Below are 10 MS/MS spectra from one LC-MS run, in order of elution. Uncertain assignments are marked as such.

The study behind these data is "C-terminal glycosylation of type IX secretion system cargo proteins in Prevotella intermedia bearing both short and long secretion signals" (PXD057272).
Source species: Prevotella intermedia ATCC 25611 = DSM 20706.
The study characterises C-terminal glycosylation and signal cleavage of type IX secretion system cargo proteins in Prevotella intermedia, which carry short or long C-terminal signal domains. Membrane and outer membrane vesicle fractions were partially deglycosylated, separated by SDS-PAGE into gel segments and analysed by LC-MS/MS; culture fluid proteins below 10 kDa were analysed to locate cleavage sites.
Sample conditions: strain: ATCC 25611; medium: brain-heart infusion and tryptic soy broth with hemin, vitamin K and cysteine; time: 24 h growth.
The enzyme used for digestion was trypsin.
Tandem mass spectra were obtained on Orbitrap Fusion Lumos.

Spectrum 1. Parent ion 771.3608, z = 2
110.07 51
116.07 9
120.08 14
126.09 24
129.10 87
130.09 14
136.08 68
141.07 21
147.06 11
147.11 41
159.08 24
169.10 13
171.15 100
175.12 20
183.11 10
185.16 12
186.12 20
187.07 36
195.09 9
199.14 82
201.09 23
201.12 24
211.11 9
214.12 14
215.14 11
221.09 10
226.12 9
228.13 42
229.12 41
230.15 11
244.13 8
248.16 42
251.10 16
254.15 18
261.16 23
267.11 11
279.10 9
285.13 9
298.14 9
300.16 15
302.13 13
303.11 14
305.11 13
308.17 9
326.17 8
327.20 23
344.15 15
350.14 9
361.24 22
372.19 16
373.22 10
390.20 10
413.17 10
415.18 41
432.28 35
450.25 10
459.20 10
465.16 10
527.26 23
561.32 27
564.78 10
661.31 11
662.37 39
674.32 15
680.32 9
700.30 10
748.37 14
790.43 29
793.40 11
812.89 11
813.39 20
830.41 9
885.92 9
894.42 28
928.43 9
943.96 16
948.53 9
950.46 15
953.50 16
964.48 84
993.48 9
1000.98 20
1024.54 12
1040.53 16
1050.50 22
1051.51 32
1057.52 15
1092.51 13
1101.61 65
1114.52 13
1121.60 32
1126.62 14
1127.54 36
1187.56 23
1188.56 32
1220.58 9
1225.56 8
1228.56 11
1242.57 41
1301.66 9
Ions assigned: y1-H2O 129.10 | y1-NH3 130.09 | imm(Y) 136.08 | y1 147.11 | a2 159.08 | b2 187.07 | y2-H2O 230.15 | y2 248.16 | b3 300.16 | int. TEA 302.13 | int. DID 344.15 | y3 361.24 | b4 415.18 | y4 432.28 | y5 561.32 | y6 662.37 | y7 790.43 | y8 964.48 | y9 1127.54 | y10 1242.57
What it could be:
1) ADIDYC(pam)QTEALTK - high, 90%
Measured neutral mass: 1540.707 Da

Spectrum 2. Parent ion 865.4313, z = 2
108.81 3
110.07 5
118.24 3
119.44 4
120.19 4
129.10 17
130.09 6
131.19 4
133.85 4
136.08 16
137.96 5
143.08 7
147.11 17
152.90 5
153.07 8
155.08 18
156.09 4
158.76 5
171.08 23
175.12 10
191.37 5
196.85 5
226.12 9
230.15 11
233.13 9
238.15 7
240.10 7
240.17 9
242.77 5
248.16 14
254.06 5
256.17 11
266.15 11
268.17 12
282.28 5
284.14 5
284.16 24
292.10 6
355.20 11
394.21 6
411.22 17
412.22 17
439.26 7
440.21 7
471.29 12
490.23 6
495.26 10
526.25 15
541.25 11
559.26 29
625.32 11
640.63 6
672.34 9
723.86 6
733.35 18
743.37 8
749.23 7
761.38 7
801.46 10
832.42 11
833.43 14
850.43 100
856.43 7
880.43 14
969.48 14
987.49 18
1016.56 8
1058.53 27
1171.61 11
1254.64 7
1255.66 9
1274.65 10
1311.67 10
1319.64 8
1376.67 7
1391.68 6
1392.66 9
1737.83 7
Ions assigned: imm(H) 110.07 | y1-H2O 129.10 | y1-NH3 130.09 | imm(Y) 136.08 | a2 143.08 | y1 147.11 | b2-H2O 153.07 | b2 171.08 | int. PQ 226.12 | y2-H2O 230.15 | y2 248.16 | a3 256.17 | b3-H2O 266.15 | b3 284.16 | b4 355.20 | b5-H2O 394.21 | y3 411.22 | b5 412.22 | int. PQVD 440.21 | b6-CH4SO 495.26 | y4 526.25 | b6-H2O 541.25 | b6 559.26 | y5 625.32 | b7 672.34 | y13²⁺ 723.86 | b8 743.37 | y7-H2O 832.42 | prec-CH4SO²⁺ 833.43 | y7 850.43 | prec-H2O²⁺ 856.43 | b9 880.43 | y8-H2O 969.48 | y8 987.49 | y9 1058.53 | y10 1171.61 | y11-CH4SO 1254.64 | y12-CH4SO 1311.67 | b13 1319.64
What it could be:
1) (ac)-AGIAGM(ox)IAHPQVDYTK - high, 85%
Measured neutral mass: 1728.848 Da

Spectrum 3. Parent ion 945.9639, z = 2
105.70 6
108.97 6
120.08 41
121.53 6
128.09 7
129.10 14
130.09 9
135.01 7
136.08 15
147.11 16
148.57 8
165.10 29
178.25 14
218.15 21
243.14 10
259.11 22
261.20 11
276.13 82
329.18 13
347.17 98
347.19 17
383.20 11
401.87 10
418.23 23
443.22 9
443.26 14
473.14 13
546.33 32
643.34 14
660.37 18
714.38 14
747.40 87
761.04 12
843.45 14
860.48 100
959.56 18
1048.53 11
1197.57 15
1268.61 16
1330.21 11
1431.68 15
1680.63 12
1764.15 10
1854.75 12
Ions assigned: imm(F) 120.08 | y1-H2O 129.10 | y1-NH3 130.09 | imm(Y) 136.08 | y1 147.11 | y2 218.15 | int. NK 243.14 | b2-NH3 259.11 | b2 276.13 | y3-H2O 329.18 | b3 347.17 | y3 347.19 | y4 418.23 | int. NKAE 443.22 | int. LSNK 443.26 | int. YASC(triox) 473.14 | y5 546.33 | y6-NH3 643.34 | y6 660.37 | y7 747.40 | y8-NH3 843.45 | y8 860.48 | y9 959.56 | y11 1197.57 | y12 1268.61 | y13 1431.68
What it could be:
1) FQALYASC(triox)VLSNKAEAK - high, 90%
Measured neutral mass: 1889.913 Da

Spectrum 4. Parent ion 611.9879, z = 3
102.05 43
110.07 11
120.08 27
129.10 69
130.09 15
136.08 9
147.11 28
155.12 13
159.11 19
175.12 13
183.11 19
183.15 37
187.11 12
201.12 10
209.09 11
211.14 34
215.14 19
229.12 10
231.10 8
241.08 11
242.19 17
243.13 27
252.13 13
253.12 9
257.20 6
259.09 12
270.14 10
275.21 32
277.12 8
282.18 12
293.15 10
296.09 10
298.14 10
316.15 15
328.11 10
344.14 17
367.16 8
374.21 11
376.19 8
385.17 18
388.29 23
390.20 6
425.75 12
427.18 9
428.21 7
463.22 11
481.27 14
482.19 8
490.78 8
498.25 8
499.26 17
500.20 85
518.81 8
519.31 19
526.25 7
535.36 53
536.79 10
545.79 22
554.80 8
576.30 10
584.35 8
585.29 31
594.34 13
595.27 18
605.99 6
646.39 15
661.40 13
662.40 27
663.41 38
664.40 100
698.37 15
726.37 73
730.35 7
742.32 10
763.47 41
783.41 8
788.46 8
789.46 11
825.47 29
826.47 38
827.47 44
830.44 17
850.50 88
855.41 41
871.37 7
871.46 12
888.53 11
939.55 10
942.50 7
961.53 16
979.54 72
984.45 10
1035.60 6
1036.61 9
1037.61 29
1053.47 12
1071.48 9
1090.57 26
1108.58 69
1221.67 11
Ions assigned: imm(E) 102.05 | imm(F) 120.08 | y1-H2O 129.10 | y1-NH3 130.09 | y1 147.11 | int. SV-CO 159.11 | int. SV 187.11 | int. DI-CO 201.12 | int. IE-CO 215.14 | int. DI 229.12 | int. EE-CO 231.10 | int. EE-H2O 241.08 | int. LK 242.19 | int. IE 243.13 | b2-H2O 252.13 | b2-NH3 253.12 | y2-H2O 257.20 | int. EE 259.09 | b2 270.14 | y2 275.21 | int. EF 277.12 | b5-H2O²⁺ 298.14 | int. ESV 316.15 | int. DDI 344.14 | b3-H2O 367.16 | int. VEF 376.19 | b3 385.17 | y3 388.29 | int. EFL 390.20 | y7²⁺ 425.75 | b7²⁺ 428.21 | int. SVEF 463.22 | y8-H2O²⁺ 481.27 | b4-H2O 482.19 | b4 500.20 | y4 535.36 | y9-H2O²⁺ 545.79 | y9²⁺ 554.80 | b5-H2O 595.27 | prec-H2O³⁺ 605.99 | y5-H2O 646.39 | y5 664.40 | a6 698.37 | b6 726.37 | y6 763.47 | y7 850.50 | b7 855.41 | y8-H2O 961.53 | y8 979.54 | b8 984.45 | b9-H2O 1053.47 | b9 1071.48 | y9-H2O 1090.57 | y9 1108.58 | y10 1221.67
What it could be:
1) (+26)-DKDDIIEESVEFLKK - high, 90%
Measured neutral mass: 1832.942 Da

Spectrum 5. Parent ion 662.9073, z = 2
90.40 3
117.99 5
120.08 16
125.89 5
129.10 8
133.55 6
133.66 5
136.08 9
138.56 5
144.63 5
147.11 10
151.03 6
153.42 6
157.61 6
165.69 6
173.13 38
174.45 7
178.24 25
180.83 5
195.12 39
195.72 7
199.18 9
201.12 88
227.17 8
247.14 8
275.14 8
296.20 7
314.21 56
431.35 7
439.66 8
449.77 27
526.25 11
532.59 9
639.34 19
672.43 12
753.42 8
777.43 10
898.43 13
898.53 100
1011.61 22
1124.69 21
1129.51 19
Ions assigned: y1-H2O 129.10 | y1 147.11 | a2 173.13 | int. IL-CO 199.18 | b2 201.12 | int. IL 227.17 | b3 314.21 | y8²⁺ 449.77 | int. PEGVE(me) 526.25 | int. PEGVE(me)I 639.34 | y6 672.43 | y8 898.53 | y9 1011.61 | y10 1124.69
What it could be:
1) TVILPEGVE(me)IIK - very low, 35%
Measured neutral mass: 1323.800 Da

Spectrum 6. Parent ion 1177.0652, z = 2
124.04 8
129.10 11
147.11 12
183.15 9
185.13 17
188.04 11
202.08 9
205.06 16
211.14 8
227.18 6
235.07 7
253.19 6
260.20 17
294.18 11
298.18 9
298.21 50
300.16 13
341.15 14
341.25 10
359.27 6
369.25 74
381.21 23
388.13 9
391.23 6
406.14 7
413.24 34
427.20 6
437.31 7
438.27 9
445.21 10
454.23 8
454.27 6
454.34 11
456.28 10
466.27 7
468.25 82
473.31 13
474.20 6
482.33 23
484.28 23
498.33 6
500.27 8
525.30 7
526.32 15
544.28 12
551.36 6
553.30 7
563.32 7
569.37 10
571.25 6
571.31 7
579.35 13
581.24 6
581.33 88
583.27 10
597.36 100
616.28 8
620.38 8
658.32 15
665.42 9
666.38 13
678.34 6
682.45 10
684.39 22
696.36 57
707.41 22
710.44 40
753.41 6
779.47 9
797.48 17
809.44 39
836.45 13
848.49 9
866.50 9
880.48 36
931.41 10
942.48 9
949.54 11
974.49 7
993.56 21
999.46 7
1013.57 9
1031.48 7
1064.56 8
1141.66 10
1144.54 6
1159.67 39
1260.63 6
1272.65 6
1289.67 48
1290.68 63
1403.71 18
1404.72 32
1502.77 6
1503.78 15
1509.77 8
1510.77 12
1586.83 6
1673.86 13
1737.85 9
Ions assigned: y1-H2O 129.10 | y1 147.11 | b2 205.06 | y2 260.20 | y3-H2O 341.25 | y3 359.27 | b4-H2O 388.13 | b4 406.14 | y4-NH3 456.28 | y4 473.31 | b6 616.28 | y5 620.38 | y6 707.41 | y7 836.45 | y8 949.54 | y9 1064.56 | y11-NH3 1272.65 | y11 1289.67 | y11 13C 1290.68
What it could be:
1) GM(ox)SNPLSMLN(deam)PQDIESFNVLK via the M+2 peak - moderate, 80%
2) GM(ox)SNPLSMLNPQDIESFNVLK via the M+3 peak - very low, 5%
Deamidation and a 13C precursor both add about 1 Da.
Protein's organism: Prevotella intermedia
Measured neutral mass: 2352.116 Da (M+2 peak)

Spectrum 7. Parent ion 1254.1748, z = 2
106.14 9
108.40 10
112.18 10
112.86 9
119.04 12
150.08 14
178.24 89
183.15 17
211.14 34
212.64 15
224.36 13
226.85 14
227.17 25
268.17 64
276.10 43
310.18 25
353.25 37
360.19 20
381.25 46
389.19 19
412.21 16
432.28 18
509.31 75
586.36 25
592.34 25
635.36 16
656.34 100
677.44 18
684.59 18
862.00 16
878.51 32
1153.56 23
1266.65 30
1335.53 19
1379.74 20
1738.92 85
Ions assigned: a2 183.15 | b2 211.14 | int. LI 227.17 | b3 268.17 | int. QM(ox) 276.10 | y2 310.18 | a4 353.25 | int. PYV 360.19 | b4 381.25 | int. IQM(ox) 389.19 | b5 509.31 | int. PYVLI 586.36 | b6-CH4SO 592.34 | b6 656.34 | y8 878.51 | y10 1153.56 | y11 1266.65 | y12 1379.74 | y15 1738.92
What it could be:
1) (+26)-ALGIQM(ox)IPYVLIC(cam)DGKGNIVYK - high, 90%
Measured neutral mass: 2506.335 Da

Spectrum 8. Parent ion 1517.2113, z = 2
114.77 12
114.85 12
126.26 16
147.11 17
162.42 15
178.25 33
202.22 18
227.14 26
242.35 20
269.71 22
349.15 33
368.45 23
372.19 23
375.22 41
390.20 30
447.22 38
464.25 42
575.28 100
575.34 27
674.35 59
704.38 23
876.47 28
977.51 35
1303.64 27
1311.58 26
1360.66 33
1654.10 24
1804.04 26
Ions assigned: y1 147.11 | b2 227.14 | int. YGQ 349.15 | b3-H2O 372.19 | y3 375.22 | b3 390.20 | b4 447.22 | b5 575.28 | y5 575.34 | b6 674.35 | y6 704.38 | y8 876.47 | y9 977.51 | y11 1303.64 | y12 1360.66
What it could be:
1) (+26)-LSYGQVGGYM(ox)IGGFNSGYYTTAESIVEK - low, 40%
Measured neutral mass: 3032.408 Da

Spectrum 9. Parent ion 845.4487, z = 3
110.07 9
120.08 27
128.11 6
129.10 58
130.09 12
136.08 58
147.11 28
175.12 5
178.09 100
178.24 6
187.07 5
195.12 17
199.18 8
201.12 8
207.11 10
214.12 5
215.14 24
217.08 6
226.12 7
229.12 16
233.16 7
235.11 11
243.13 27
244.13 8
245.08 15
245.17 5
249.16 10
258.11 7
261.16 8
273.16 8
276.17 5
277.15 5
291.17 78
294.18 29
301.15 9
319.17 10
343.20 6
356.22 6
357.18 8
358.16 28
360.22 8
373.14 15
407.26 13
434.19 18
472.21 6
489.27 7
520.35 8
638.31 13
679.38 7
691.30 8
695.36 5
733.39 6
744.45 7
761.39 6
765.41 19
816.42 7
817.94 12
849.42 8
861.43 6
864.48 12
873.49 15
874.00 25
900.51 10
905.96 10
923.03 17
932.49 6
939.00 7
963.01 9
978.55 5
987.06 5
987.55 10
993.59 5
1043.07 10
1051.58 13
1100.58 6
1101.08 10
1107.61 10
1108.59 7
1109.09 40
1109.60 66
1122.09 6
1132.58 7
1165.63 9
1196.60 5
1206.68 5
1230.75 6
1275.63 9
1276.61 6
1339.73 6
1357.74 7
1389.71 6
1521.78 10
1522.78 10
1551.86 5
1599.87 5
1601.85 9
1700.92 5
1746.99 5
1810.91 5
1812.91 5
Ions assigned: imm(F) 120.08 | y1-H2O 129.10 | y1-NH3 130.09 | y1 147.11 | a2 215.14 | b2 243.13 | y2-H2O 244.13 | y3-H2O 343.20 | b3 358.16 | b11²⁺ 638.31 | b7 861.43 | b11 1275.63
What it could be:
1) IEDVKFEGNKDLIEIIGEEVDK via the M+2 peak - low, 50%
Measured neutral mass: 2533.324 Da (M+2 peak)

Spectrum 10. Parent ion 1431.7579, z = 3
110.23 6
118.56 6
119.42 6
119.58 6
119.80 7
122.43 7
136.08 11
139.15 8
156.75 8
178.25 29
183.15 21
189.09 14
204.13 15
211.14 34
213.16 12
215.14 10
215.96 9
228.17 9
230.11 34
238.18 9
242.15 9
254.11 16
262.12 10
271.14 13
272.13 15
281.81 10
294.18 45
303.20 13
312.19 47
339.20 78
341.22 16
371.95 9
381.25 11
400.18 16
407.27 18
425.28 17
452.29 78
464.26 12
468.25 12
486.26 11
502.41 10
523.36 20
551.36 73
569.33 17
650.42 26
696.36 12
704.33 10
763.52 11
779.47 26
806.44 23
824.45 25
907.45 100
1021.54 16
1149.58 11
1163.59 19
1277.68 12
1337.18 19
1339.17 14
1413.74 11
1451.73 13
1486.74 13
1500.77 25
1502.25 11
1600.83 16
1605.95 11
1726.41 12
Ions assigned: imm(Y) 136.08 | b2 189.09 | y2 204.13 | int. AGT 230.11 | b3-H2O 272.13 | int. PLT-H2O 294.18 | y3 303.20 | int. PLT 312.19 | int. QPL 339.20 | int. QLV 341.22 | b4-H2O 400.18 | int. PLTL 425.28 | int. LPLQ 452.29 | int. E(me)LPN 468.25 | int. PLQLV 551.36 | int. PLQLVV 650.42 | y6 696.36 | int. PNYTEV 704.33 | b8-H2O 824.45 | y8 907.45 | y10 1163.59 | y25²⁺ 1337.18 | y12 1413.74 | y13 1500.77 | y32²⁺ 1726.41
What it could be:
1) STTQPLTLPLQLVVEPAAGTTM(ox)SELVVSHIE(me)LPNYTEVGK - very low, 30%
2) STTQPLTLPLQLVVEPAAGTTM(ox)SE(me)LVVSHIELPNYTEVGK - very low, 5%
Localization is not certain.
Measured neutral mass: 4292.252 Da